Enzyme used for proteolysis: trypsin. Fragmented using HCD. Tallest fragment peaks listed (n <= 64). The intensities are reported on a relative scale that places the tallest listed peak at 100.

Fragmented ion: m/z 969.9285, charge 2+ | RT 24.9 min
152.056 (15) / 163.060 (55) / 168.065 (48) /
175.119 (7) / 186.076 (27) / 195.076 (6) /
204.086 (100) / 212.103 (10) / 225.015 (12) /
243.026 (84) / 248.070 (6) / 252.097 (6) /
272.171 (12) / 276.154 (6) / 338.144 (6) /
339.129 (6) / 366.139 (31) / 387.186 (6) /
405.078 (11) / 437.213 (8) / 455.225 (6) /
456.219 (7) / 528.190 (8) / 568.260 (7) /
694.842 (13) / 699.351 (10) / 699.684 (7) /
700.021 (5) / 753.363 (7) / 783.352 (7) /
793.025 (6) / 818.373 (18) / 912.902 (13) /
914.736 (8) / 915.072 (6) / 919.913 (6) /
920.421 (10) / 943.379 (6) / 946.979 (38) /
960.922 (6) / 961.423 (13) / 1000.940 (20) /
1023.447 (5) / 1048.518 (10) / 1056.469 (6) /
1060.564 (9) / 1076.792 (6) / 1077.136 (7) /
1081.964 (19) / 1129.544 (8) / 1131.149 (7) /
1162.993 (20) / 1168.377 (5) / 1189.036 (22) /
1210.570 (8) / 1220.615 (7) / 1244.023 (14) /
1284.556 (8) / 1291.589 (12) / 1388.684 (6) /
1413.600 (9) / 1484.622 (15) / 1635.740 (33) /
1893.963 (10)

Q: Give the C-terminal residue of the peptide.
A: The residue is lysine (K).

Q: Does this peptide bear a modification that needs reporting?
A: The answer is yes: carbamidomethylation on C11.

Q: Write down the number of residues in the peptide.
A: Residue count: 17.

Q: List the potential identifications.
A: {"NPGSVAENNLC(cam)SQYEEK": 0.99}

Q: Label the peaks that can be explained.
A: 195.076 b2-NH3 | 212.103 b2 | 252.097 b3-NH3 | 276.154 y2 | 338.144 b4-H2O | 339.129 b4-NH3 | 387.186 y3-H2O | 437.213 b5-H2O | 455.225 b5 | 568.260 y4 | 783.352 y6 | 912.902 y16++ | 943.379 y7 | 960.922 parent-H2O++ | 961.423 parent-NH3++ | 1056.469 y8 | 1284.556 y10 | 1413.600 y11 | 1484.622 y12

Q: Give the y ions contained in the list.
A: y2, y4, y6, y7, y8, y10, y11, y12 and y16.

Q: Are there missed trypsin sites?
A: No missed cleavages.

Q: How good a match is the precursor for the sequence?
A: Theoretical m/z = 969.9285, thus error = 0.0 ppm.

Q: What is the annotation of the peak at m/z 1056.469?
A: Peak m/z 1056.469 -> y8: the last 8 residues (LCSQYEEK), charge 1+.